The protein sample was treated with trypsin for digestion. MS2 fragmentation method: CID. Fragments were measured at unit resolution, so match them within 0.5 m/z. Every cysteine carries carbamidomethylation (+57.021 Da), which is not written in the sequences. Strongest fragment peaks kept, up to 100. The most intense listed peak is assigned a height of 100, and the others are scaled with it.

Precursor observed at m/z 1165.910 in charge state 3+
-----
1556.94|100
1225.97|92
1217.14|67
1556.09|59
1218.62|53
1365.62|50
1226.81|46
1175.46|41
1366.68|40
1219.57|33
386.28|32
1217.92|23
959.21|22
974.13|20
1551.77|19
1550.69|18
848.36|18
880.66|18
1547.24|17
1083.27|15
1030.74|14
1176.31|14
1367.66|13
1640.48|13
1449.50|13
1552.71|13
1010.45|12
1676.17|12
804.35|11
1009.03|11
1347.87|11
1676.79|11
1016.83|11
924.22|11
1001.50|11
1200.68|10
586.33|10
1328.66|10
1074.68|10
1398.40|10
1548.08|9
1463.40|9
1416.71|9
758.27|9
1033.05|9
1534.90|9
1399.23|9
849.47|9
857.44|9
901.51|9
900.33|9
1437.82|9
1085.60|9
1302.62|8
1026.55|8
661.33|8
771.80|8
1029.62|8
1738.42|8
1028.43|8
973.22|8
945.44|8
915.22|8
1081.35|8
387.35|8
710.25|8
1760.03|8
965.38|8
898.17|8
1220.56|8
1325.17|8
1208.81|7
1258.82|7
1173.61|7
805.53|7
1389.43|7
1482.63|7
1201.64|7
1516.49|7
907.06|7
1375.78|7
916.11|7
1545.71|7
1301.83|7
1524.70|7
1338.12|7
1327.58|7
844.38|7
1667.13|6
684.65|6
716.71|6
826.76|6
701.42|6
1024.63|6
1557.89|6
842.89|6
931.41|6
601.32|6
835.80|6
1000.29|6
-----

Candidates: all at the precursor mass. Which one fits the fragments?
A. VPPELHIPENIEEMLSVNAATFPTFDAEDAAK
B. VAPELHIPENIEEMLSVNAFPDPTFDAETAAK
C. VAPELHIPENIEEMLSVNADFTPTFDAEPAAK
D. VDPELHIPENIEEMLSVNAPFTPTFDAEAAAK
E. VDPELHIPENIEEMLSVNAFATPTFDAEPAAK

Choice E (VDPELHIPENIEEMLSVNAFATPTFDAEPAAK).

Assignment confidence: very high
Fragment ions: y4 = 386.28 | y6 = 586.33 | y7 = 701.42 | y8 = 848.36 | y12 = 1218.62 | y13 = 1365.62 | y15 = 1550.69 | b7 = 804.35 | b8 = 901.51 | b13++ = 758.27 | b15++ = 880.66 | b16++ = 924.22 | b18++ = 1030.74 | b21++ = 1175.46 | b22++ = 1225.97 | b25++ = 1398.40 | b28++ = 1556.09 | y9-H2O = 931.41 | y10-H2O = 1028.43 | y4 13C = 387.35 | b7 13C = 805.53 | y8 13C = 849.47 | y12 13C = 1219.57 | y13 13C = 1366.68 | y15 13C = 1551.77